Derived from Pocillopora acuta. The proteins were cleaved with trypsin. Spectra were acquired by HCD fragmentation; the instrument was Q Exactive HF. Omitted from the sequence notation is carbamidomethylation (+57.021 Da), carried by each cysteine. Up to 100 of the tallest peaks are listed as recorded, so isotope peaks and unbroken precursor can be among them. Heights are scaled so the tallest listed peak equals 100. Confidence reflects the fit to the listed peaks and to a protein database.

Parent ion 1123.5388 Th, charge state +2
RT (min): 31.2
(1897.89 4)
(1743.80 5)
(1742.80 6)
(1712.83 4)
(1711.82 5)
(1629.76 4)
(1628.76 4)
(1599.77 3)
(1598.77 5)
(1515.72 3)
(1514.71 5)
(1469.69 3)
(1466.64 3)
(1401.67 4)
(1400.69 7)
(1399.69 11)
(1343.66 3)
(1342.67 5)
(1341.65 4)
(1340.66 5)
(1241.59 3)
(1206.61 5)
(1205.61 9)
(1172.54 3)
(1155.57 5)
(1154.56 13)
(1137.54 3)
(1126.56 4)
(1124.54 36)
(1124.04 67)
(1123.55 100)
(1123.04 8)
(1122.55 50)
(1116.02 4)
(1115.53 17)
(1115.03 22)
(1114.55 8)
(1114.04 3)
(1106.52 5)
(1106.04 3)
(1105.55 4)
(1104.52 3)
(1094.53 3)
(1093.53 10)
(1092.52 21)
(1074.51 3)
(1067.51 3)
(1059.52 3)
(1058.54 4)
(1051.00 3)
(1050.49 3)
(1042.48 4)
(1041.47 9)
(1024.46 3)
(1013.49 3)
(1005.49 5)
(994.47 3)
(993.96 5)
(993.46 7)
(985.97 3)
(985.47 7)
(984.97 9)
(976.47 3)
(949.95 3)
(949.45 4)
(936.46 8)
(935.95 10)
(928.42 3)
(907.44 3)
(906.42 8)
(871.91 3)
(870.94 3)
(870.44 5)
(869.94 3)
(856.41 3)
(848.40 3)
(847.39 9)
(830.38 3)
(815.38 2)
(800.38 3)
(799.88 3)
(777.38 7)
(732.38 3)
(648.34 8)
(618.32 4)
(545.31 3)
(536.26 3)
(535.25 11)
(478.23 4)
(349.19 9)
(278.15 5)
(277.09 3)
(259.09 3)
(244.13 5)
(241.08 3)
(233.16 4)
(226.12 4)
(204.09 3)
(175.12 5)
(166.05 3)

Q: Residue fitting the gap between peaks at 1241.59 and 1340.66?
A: A gap of 99.07 fits valine (V), residue mass 99.07.

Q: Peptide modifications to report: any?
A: Nope.

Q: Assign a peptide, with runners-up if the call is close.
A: LFDKNNDGHISVEELGEAMK
Chance of being right: 99%

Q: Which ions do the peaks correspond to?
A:
y2	278.15
y3	349.19
y4	478.23
y5	535.25
y6	648.34
y7	777.38
y8	906.42
y9	1005.49
y10	1092.52
y11	1205.61
y12	1342.67
y13	1399.69
y14	1514.71
y15	1628.76
y16	1742.80
y16^2+	871.91
y17^2+	935.95
y18^2+	993.46
b5	618.32
b7	847.39
b9	1041.47
b10	1154.56
b11	1241.59
b12	1340.66
b13	1469.69
b14^2+	799.88
b15	1711.82
b15^2+	856.41
b17	1897.89
b17^2+	949.45
b18^2+	984.97
b19^2+	1050.49
y10-H2O	1074.51
b10-NH3	1137.54
a2	233.16
a9	1013.49
a10	1126.56
precursor-H2O^2+	1114.55
precursor-NH3^2+	1115.03
precursor^2+	1123.55
EE-H2O internal	241.08
DK internal	244.13
EE internal	259.09
y5 M+1	536.26
b14^2+ M+1	800.38
b7 M+1	848.40
y17^2+ M+1	936.46
b17^2+ M+1	949.95
b18^2+ M+1	985.47
b18^2+ M+2	985.97
y18^2+ M+1	993.96
y18^2+ M+2	994.47
b9 M+1	1042.48
b19^2+ M+1	1051.00
y10 M+1	1093.53
y10 M+2	1094.53
precursor^2+ M+1	1124.04
precursor^2+ M+2	1124.54
b10 M+1	1155.57
y11 M+1	1206.61
b12 M+1	1341.65
y13 M+1	1400.69
y14 M+1	1515.72
y15 M+1	1629.76
b15 M+1	1712.83
y16 M+1	1743.80

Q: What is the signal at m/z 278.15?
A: m/z 278.15 is assigned as y2, that is, the last 2 residues (MK), charge 1+.

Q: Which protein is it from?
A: EF-hand domain-containing protein (pdam_00014567, A0A3M6TPH9, Pocillopora damicornis), residues 19 to 38 (other genes whose proteins hold it: 1).

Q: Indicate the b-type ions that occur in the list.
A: b5, b7, b9, b10, b11, b12, b13, b14, b15, b17, b18 and b19.